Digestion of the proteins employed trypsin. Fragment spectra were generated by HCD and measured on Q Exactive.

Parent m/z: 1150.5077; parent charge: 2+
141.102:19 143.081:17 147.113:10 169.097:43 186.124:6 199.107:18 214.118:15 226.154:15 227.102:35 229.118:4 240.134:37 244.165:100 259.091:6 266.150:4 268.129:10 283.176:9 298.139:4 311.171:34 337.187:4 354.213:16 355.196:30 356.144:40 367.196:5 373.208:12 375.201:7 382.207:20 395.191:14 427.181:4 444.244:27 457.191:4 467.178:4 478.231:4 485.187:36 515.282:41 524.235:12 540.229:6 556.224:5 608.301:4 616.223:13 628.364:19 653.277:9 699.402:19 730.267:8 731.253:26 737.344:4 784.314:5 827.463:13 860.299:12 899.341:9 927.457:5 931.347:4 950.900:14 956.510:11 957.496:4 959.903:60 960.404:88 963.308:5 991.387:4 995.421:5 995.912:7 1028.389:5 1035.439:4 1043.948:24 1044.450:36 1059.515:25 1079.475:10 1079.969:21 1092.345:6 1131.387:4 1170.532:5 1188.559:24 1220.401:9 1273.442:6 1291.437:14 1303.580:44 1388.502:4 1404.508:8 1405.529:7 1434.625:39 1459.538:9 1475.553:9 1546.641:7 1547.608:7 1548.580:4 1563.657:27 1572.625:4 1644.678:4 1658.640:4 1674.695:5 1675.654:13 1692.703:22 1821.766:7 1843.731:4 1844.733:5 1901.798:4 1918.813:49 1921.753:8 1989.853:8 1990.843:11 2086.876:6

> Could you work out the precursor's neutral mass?
2299.001 Da [(m/z − 1.00728) × 2].

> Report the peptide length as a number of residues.
22 residues.

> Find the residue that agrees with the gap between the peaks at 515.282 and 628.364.
The residue mass of leucine or isoleucine (L/I) is 113.084, which matches the gap of 113.082.

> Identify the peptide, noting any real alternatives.
AAAPAPEEEMDECEQALAAEPK [99%]

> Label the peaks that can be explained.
{"y1": 147.113, "y2": 244.165, "y3": 373.208, "y4": 444.244, "y5": 515.282, "y6": 628.364, "y7": 699.402, "y8": 827.463, "y9": 956.510, "y10": 1059.515, "y11": 1188.559, "y12": 1303.580, "y13": 1434.625, "y14": 1563.657, "y15": 1692.703, "y16": 1821.766, "y17": 1918.813, "y17++": 959.903, "y18": 1989.853, "y18++": 995.421, "y19": 2086.876, "y19++": 1043.948, "y20++": 1079.475, "b2": 143.081, "b3": 214.118, "b4": 311.171, "b5": 382.207, "b7": 608.301, "b8": 737.344, "y2-H2O": 226.154, "y3-H2O": 355.196, "y11-H2O": 1170.532, "y14-NH3": 1546.641, "y15-H2O": 1674.695, "y17-H2O++": 950.900, "y19-NH3++": 1035.439, "a3": 186.124, "a4": 283.176, "a5": 354.213, "int(AP-CO)": 141.102, "int(AP)": 169.097, "int(PE-CO)": 199.107, "int(PE)": 227.102, "int(AAP)": 240.134, "int(EE)": 259.091, "int(PAP)": 266.150, "int(APE)": 298.139, "int(APAP)": 337.187, "int(PEE)": 356.144, "int(PAPE)": 395.191, "int(APEE)": 427.181, "int(PEEE)": 485.187, "int(PAPEE)": 524.235, "int(PEEEM)": 616.223, "int(PAPEEE)": 653.277, "int(PEEEMD)": 731.253, "y17++ isotope": 960.404, "y19++ isotope": 1044.450, "y20++ isotope": 1079.969, "y18 isotope": 1990.843}

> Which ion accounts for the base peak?
m/z 244.165 corresponds to y2, i.e. the last 2 residues (PK), charge 1+.

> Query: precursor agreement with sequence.
The m/z should be 1150.5065 in theory, so the error is +1.1 ppm.